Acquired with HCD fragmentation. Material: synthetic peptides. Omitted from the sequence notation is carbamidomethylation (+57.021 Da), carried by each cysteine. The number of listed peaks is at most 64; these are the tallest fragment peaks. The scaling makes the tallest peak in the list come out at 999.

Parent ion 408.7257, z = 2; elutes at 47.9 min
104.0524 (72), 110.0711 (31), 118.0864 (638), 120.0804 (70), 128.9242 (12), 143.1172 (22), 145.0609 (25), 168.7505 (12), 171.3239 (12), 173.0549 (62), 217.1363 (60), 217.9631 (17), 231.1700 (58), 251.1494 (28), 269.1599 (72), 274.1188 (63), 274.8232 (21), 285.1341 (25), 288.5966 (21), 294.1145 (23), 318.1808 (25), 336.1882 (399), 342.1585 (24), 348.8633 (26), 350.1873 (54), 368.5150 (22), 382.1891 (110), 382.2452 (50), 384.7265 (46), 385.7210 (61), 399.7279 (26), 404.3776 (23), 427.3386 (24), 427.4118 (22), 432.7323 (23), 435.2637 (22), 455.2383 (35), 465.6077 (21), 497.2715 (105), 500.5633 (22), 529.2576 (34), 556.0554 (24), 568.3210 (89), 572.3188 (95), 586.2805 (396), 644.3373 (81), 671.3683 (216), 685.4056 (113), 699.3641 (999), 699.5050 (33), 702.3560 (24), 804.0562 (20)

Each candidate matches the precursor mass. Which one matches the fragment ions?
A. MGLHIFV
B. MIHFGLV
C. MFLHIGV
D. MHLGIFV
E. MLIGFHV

B

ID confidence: 0.99
Fragment ions: 104.0524 [imm M], 110.0711 [imm H], 118.0864 [y1], 120.0804 [imm F], 217.1363 [a2], 231.1700 [y2], 251.1494 [internal IH], 285.1341 [internal HF], 318.1808 [internal FGL], 342.1585 [internal HFG], 350.1873 [b6²⁺], 382.1891 [b3], 435.2637 [y4], 455.2383 [internal IHFG], 529.2576 [b4], 572.3188 [y5], 586.2805 [b5], 671.3683 [a6], 685.4056 [y6], 699.3641 [b6]